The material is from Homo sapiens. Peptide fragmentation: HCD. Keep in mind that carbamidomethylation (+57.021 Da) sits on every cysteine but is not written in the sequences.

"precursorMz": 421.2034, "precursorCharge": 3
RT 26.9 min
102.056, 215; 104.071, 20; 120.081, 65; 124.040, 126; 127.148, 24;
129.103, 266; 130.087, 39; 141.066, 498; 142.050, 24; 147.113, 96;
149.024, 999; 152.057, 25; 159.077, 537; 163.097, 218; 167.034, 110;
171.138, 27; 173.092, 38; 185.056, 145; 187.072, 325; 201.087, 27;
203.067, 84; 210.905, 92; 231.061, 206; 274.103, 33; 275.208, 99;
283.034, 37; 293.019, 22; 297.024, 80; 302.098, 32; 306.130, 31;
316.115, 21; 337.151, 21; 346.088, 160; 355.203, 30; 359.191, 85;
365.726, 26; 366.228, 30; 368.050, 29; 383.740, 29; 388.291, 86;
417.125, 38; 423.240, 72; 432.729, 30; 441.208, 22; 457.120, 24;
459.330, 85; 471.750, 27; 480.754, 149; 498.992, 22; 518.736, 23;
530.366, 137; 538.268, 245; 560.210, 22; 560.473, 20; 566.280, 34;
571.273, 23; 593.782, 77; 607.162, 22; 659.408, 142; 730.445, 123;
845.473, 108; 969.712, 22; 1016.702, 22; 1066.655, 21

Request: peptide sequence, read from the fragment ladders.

The uncharged mass of the precursor at m/z 421.2034 (3+) is 1260.588 Da.

y ladder, read from the C-terminal end, beginning with water plus a proton (19.018):
y1 147.113: +128.095 = K
y2 275.208: +128.095 = K
y3 388.291: +113.083 = L/I
y4 459.330: +71.039 = A
y5 530.366: +71.036 = A
y6 659.408: +129.042 = E
y7 730.445: +71.037 = A
y8 845.473: +115.028 = D
The last y ion falls 416.12 short of MH+, which corresponds to an unassigned stretch

b series (read from the N-terminus; start 1.007, a proton):
b 187.072: +186.065 = a gap that could be W, or A + D, or E + G
b 302.098: +115.026 = D
b 417.125: +115.027 = D

These steps get as far as <186.065>DDDAEAALKK, leaving the gaps open. Read L as L or I.

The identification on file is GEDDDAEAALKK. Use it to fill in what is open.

186.065 = GE (calculated 186.064)
Its calculated mass is 1260.583 Da, and the precursor gives 1260.588.

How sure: confident
Ion assignments:
102.06: imm(E)
129.10: y1-H2O
130.09: y1-NH3
147.11: y1
159.08: a2
187.07: b2
274.10: a3
275.21: y2
302.10: b3
316.12: DAE internal
346.09: DDD internal
365.73: y7++
388.29: y3
417.13: b4
423.24: y8++
459.33: y4
471.75: y9-H2O++
480.75: y9++
530.37: y5
538.27: y10++
593.78: y11-H2O++
659.41: y6
730.45: y7
845.47: y8